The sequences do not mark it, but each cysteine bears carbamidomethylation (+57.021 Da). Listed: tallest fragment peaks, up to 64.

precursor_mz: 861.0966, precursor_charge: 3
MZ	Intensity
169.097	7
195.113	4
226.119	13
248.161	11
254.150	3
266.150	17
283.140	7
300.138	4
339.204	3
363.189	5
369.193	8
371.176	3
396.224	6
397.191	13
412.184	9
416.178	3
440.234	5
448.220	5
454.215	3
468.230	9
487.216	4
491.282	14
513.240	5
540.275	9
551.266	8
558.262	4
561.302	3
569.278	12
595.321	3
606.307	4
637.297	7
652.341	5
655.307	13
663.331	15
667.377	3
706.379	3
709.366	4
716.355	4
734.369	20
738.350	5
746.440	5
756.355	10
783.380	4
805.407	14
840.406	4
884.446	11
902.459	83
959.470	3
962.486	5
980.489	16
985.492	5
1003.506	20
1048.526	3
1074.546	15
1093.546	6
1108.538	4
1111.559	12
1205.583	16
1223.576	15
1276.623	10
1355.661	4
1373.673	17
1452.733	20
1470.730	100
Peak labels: {"248.161": "y2", "363.189": "y3", "491.282": "y4", "606.307": "y5", "663.331": "y6", "734.369": "y7", "805.407": "y8", "902.459": "y9", "1003.506": "y10", "1074.546": "y11", "1205.583": "y12", "1276.623": "y13", "1373.673": "y14", "1470.730": "y15", "667.377": "b7", "1111.559": "b12", "716.355": "y7-18", "884.446": "y9-18", "985.492": "y10-18", "1355.661": "y14-18", "254.150": "b3-18", "1093.546": "b12-18", "169.097": "int(PA)", "195.113": "int(PP)", "226.119": "int(PQ)", "266.150": "int(PPA)", "283.140": "int(GPQ)", "300.138": "int(PAM)", "339.204": "int(PQL)", "371.176": "int(PAMA)", "396.224": "int(LGPQ)", "397.191": "int(MPPA)", "412.184": "int(PAAGD)", "416.178": "int(GDKD)", "468.230": "int(PPAMA)", "540.275": "int(PAAGDK)", "569.278": "int(PPAMAT)", "595.321": "int(PQLGAQ)"}
Best hit: ASLGPQLGAQGMPPAMATPAAGDKDTK, 0.65; ASIGPQLGAQGMPPAMATPAAGDKDTK, 0.35
Precursor neutral mass: 2580.268 Da

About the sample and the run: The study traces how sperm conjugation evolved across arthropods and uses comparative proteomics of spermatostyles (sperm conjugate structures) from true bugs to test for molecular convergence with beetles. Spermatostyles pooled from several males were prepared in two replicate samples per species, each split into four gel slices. The sample: organism: Cuerna striata; material: spermatostyles (pooled from several males); extract: SDS-PAGE gel slice, in-gel tryptic digest; fraction: gel slice 4. Protein digestion was performed with trypsin. Instrument used: Orbitrap Fusion Lumos.